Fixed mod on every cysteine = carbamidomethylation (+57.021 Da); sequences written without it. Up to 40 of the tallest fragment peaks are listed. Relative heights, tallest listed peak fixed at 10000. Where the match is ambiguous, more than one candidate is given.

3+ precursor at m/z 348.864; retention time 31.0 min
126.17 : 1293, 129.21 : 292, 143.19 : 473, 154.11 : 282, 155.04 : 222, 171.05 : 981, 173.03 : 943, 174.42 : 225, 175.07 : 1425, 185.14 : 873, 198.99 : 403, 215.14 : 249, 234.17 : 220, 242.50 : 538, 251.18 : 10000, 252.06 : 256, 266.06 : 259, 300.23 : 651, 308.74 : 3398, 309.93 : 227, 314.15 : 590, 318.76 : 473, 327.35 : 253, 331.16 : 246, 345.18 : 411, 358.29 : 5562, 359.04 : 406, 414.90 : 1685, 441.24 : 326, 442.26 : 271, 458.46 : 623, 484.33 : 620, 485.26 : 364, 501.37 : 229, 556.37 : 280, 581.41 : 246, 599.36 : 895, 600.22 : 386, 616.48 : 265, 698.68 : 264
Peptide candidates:
1. ESLVDGIRR, 0.99
Mods: none; Share of listed intensity explained: 68%; From protein: Adenosylhomocysteinase (ahcY, A9VYP7); Residues: 235-243; Taxon: Methylorubrum extorquens; Precursor neutral mass: 1043.570 Da
Peaks accounted for: y1 +R = 175.07, y2 +R = 331.16, y4 +GI = 501.37, y4^2+ = 251.18, y5 +D = 616.48, y5^2+ = 308.74, y6^2+ +V = 358.29, y7^2+ +L = 414.90, y8^2+ +S = 458.46, b4^2+ = 215.14, y2-17 = 314.15, y5-17 = 599.36, y5-17 iso1 = 600.22

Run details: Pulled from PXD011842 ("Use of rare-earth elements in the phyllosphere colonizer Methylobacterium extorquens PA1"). Sample organism: Methylorubrum extorquens PA1. Sample details: strain: PA1; material: bacterial cells. enzyme=trypsin. Instrument: Orbitrap Fusion; fragmentation: HCD. Fragment m/z values are accurate only to about 0.5.